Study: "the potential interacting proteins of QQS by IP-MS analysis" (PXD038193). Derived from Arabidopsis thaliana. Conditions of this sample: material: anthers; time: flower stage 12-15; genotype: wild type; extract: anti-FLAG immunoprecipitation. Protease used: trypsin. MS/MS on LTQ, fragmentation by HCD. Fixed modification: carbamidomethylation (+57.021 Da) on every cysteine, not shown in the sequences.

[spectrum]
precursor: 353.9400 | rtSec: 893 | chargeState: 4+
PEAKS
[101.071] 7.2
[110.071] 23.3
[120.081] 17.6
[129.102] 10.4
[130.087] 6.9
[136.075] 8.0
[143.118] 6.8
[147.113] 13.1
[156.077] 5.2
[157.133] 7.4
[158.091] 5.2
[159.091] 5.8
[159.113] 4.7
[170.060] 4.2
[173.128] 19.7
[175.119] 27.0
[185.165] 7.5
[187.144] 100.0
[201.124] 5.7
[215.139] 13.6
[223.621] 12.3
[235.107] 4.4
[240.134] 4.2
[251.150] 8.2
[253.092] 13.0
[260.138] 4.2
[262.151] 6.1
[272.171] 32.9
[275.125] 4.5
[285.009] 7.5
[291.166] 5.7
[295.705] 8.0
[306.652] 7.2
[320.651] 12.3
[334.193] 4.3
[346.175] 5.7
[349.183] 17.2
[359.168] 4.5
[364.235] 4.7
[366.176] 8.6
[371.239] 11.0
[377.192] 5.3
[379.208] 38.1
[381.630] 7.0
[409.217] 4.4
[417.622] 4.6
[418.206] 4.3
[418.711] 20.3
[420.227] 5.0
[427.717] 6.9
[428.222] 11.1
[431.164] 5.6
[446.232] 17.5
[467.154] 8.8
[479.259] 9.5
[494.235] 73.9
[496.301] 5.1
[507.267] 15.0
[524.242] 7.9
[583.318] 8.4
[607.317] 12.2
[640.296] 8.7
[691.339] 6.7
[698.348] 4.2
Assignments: 175.12 y1, 110.07 imm H, 418.71 b7-18^2, 446.23 y4, 349.18 y3, 223.62 y4^2, 320.65 b5^2, 428.22 y4-18, 479.26 int IDHI, 640.30 b5, 366.18 int HID, 427.72 b7^2, 262.15 y2, 377.19 b6^2, 158.09 y1-17, 275.13 b2
Potential peptides:
1. HHIDHITIPSSR (confidence 0.99)
Monoisotopic mass: 1411.7320 Da | Error: -0.8 ppm | Cleavages seen: 8 of 11 | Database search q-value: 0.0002 | Neutral mass: 1411.731 Da | Order taken from the database: I3-H5